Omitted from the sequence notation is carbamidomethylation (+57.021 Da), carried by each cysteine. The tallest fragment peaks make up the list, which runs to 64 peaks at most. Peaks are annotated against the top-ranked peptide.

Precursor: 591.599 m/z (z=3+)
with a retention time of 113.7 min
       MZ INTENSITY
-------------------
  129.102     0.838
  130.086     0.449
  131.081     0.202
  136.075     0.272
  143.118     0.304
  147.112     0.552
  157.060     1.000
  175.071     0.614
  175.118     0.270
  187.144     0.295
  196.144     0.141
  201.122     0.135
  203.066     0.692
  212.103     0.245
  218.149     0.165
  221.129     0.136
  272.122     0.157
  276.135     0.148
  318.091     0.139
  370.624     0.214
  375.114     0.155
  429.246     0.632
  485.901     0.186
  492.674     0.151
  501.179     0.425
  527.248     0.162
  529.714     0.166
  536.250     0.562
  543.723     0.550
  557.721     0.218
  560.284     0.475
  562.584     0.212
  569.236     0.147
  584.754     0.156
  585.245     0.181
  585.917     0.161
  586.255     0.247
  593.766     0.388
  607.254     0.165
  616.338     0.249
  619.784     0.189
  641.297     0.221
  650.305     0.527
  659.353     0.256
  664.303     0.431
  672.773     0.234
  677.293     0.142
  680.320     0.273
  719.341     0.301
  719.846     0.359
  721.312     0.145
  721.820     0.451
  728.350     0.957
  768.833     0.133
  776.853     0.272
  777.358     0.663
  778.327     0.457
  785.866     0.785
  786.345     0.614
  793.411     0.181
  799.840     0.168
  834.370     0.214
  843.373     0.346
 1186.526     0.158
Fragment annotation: y13++ = 728.350 | y1-H2O = 129.102 | y14++ = 785.866 | b2 = 203.066 | y14-NH3++ = 777.358 | y4 = 429.246 | a2 = 175.071 | y1 = 147.112 | y11++ = 650.305 | y5 = 560.284 | y1-NH3 = 130.086 | y10++ = 593.766 | y13-NH3++ = 719.846 | y15++ = 843.373 | y13-H2O++ = 719.341 | y14-H2O++ = 776.853 | y6 = 659.353 | parent-NH3+++ isotope = 586.255 | internal PN = 212.103 | y11-H2O++ = 641.297 | y15-H2O++ = 834.370 | y15+++ = 562.584 | y13+++ = 485.901 | y10-NH3++ = 585.245 | y2 = 218.149 | parent-NH3+++ = 585.917 | y10 = 1186.526 | internal DGV = 272.122 | y10-H2O++ = 584.754 | b4 = 375.114 | b3 = 318.091 | y2-NH3 = 201.122
Proposed peptides: {"SDDGVLDFNIVMPNAK with a calcium ion in place of two protons (+37.947 Da); the site is not settled": "fairly high"}
Protein match: Organic hydroperoxide resistance reductase B (BATR1942_04270, A0ABM5LV27); Species: Bacillus atrophaeus

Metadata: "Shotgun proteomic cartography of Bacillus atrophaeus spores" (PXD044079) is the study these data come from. The specimen is from Bacillus atrophaeus ATCC 9372. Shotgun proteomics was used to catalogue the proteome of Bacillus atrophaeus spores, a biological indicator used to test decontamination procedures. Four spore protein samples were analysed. Sample details: strain: ATCC 9372; material: spores; extract: SDS-PAGE single band, trypsin digest. The peptides result from digestion with trypsin. The peptides were measured on Q Exactive HF.